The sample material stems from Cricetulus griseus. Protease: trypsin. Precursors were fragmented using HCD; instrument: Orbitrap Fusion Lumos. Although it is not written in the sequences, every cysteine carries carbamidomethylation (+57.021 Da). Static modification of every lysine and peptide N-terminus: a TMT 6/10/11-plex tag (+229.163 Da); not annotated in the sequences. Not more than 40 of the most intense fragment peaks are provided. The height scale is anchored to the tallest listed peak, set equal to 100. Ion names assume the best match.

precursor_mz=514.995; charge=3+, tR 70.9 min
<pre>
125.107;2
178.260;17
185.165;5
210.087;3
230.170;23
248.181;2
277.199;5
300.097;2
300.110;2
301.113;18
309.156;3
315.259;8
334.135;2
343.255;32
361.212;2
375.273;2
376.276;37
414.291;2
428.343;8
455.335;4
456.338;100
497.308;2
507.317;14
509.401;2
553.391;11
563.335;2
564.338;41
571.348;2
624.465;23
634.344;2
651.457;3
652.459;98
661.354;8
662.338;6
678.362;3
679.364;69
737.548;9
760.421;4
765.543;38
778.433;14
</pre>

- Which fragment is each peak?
  y1 376.28, y2 507.32, y3 564.34, y4 679.36, y5 778.43, b1 343.26, b2 456.34, b3 553.39, b4 652.46, b5 765.54, y4-18 661.35, y4-17 662.34, a1 315.26, a2 428.34, a4 624.47, a5 737.55, tag ion 230.17

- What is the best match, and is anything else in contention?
  LIPVLVN(deam)GMK
Estimated confidence: firm
Competing matches: none close

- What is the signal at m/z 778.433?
  You are looking at y5 at m/z 778.433, which corresponds to the last 5 residues (VNGMK), charge 1+.

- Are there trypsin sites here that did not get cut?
  No.